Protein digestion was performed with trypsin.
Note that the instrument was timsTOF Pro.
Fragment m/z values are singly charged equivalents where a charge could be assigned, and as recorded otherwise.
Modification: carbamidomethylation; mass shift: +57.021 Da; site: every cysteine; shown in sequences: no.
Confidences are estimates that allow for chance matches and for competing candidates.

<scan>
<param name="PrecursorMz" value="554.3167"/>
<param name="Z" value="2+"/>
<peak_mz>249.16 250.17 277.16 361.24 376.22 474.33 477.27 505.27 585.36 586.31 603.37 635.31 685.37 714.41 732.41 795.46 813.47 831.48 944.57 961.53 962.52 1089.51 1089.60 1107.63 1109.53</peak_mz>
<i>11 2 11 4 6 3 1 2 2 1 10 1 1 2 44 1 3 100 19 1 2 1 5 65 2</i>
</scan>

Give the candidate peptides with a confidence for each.
YLVEEIK[+86.0368]K
Match confidence: 90%
Also possible: n/a

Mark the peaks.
{"249.16": "a2", "277.16": "b2", "361.24": "y2", "376.22": "b3", "474.33": "y3", "477.27": "a4", "505.27": "b4", "585.36": "y4-H2O", "586.31": "EEIK[+86.0368] internal", "603.37": "y4", "714.41": "y5-H2O", "732.41": "y5", "813.47": "y6-H2O", "831.48": "y6", "944.57": "y7", "961.53": "b7", "1107.63": "precursor"}

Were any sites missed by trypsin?
Count: 0.

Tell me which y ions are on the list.
y2, y3, y4, y5, y6 and y7.

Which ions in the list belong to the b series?
b2, b3, b4 and b7.

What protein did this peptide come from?
Cysteine sulfinic acid decarboxylase (Csad, Q9DBE0), residues 390 to 397.